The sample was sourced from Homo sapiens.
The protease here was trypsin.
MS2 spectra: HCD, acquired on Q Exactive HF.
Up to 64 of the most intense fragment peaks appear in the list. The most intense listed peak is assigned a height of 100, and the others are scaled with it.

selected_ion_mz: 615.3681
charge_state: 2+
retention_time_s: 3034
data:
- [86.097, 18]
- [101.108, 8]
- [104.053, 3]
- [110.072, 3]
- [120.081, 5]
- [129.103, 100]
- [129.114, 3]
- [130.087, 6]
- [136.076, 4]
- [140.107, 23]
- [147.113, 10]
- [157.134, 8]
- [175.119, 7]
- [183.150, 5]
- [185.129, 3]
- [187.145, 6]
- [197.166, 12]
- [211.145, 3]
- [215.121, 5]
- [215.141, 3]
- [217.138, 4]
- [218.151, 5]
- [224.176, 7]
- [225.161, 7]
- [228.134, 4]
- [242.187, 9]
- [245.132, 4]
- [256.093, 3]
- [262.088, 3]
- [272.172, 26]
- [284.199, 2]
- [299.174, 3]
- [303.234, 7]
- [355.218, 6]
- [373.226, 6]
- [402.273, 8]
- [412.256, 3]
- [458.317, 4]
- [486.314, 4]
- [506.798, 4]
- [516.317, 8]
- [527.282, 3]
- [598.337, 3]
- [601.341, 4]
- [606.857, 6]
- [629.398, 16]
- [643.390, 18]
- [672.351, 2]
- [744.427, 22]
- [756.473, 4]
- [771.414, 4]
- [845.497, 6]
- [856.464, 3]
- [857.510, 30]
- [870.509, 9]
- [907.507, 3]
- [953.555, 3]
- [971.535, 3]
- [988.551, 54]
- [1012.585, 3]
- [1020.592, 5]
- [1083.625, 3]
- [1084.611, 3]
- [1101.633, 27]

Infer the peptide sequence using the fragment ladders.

Neutral precursor mass: 1228.722 Da, from m/z 615.3681 at charge 2+.

From a start of water plus a proton (19.018), the y ions read from the C-terminal end:
y1 147.113: +128.095 = K
y2 218.151: +71.038 = A
y? 402.273: +184.122 = a gap that could be A + L/I
y? 516.317: +114.044 = N
y? 629.398: +113.081 = L/I
y? 744.427: +115.029 = D
y? 857.510: +113.083 = L/I
y? 988.551: +131.041 = M
y? 1101.633: +113.082 = L/I
MH+ - last y ion: 128.10 = K

b fragments, read from the N-terminus, starting with one proton (1.007):
b2 242.187: +241.180 = a gap that could be K + L/I
b3 373.226: +131.039 = M
b4 486.314: +113.088 = L/I
b5 601.341: +115.027 = D
b? 1012.585: +411.244 = a gap that this step does not resolve
b? 1083.625: +71.040 = A
What remains between the final b ion and the whole peptide (MH+, less water)? 128.09 = K

Sequence with mass gaps: KLMLDLN<gap 184.122>AK. Read L as L or I.

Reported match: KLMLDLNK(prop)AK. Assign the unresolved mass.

184.122 Da is K(prop), whose residues add up to 184.121.
Total: 1228.721 Da calculated, 1228.722 Da from the precursor.

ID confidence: good
Assignments:
* 86.097 = immonium L/I
* 101.108 = a1
* 104.053 = immonium M
* 129.103 = y1-H2O
* 130.087 = y1-NH3
* 147.113 = y1
* 217.138 = internal LM-CO
* 218.151 = y2
* 224.176 = b2-H2O
* 225.161 = b2-NH3
* 228.134 = internal LN
* 242.187 = b2
* 245.132 = internal LM
* 299.174 = internal NK(prop)
* 355.218 = b3-H2O
* 373.226 = b3
* 402.273 = y3
* 412.256 = internal LNK(prop)
* 458.317 = a4
* 486.314 = b4
* 506.798 = b8(2+)
* 516.317 = y4
* 527.282 = internal DLNK(prop)
* 601.341 = b5
* 606.857 = precursor-NH3(2+)
* 629.398 = y5
* 744.427 = y6
* 857.510 = y7
* 971.535 = y8-NH3
* 988.551 = y8
* 1012.585 = b8
* 1083.625 = b9
* 1084.611 = y9-NH3
* 1101.633 = y9